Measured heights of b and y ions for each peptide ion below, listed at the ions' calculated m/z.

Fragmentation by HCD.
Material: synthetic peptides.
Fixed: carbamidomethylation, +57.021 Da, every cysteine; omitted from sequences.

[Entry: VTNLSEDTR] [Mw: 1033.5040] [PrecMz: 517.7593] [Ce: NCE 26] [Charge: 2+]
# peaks
m/z 175.119, intensità 3 [y1]
m/z 201.123, intensità 48 [b2]
m/z 276.167, intensità 30 [y2]
m/z 315.166, intensità 26 [b3]
m/z 391.194, intensità 5 [y3]
m/z 417.701, intensità 8 [y7++]
m/z 428.250, intensità 9 [b4]
m/z 468.225, intensità 14 [y8++]
m/z 515.282, intensità 2 [b5]
m/z 520.236, intensità 18 [y4]
m/z 607.268, intensità 100 [y5]
m/z 720.352, intensità 36 [y6]
m/z 759.352, intensità 1 [b7]
m/z 834.395, intensità 99 [y7]
m/z 935.443, intensità 25 [y8]
//

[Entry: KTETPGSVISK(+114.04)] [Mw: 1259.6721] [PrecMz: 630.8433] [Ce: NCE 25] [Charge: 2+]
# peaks
m/z 261.156, intensità 50 [y1]
m/z 348.188, intensità 100 [y2]
m/z 359.193, intensità 2 [b3]
m/z 460.240, intensità 31 [b4]
m/z 461.272, intensità 27 [y3]
m/z 560.340, intensità 5 [y4]
m/z 614.314, intensità 6 [b6]
m/z 701.346, intensità 7 [b7]
m/z 704.394, intensità 4 [y6]
m/z 800.415, intensità 35 [b8]
m/z 801.446, intensità 59 [y7]
m/z 902.494, intensità 12 [y8]
m/z 913.499, intensità 93 [b9]
m/z 1000.531, intensità 41 [b10]
m/z 1031.537, intensità 4 [y9]
m/z 1132.584, intensità 12 [y10]
//

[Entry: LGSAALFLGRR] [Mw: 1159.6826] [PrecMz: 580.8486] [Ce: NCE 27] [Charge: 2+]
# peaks
m/z 171.113, intensità 14 [b2]
m/z 175.119, intensità 100 [y1]
m/z 258.145, intensità 16 [b3]
m/z 324.701, intensità 7 [y5++]
m/z 329.182, intensità 11 [b4]
m/z 381.243, intensità 8 [y6++]
m/z 388.242, intensità 18 [y3]
m/z 400.219, intensità 44 [b5]
m/z 416.761, intensità 16 [y7++]
m/z 452.280, intensità 10 [y8++]
m/z 495.796, intensità 30 [y9++]
m/z 501.326, intensità 18 [y4]
m/z 513.303, intensità 21 [b6]
m/z 524.307, intensità 38 [y10++]
m/z 648.394, intensità 41 [y5]
m/z 660.372, intensità 16 [b7]
m/z 761.478, intensità 27 [y6]
m/z 832.515, intensità 9 [y7]
m/z 986.578, intensità 69 [b10]
//

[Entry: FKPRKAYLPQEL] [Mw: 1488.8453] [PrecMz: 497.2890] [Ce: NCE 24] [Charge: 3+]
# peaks
m/z 132.102, intensità 89 [y1]
m/z 261.145, intensità 24 [y2]
m/z 276.171, intensità 24 [b2]
m/z 389.203, intensità 1 [y3]
m/z 446.264, intensità 2 [b7++]
m/z 486.256, intensità 8 [y4]
m/z 502.806, intensità 29 [b8++]
m/z 551.332, intensità 13 [b9++]
m/z 559.322, intensità 1 [y9++]
m/z 599.340, intensità 4 [y5]
m/z 607.848, intensità 12 [y10++]
m/z 615.361, intensità 97 [b10++]
m/z 679.883, intensità 100 [b11++]
m/z 1004.604, intensità 5 [b8]
//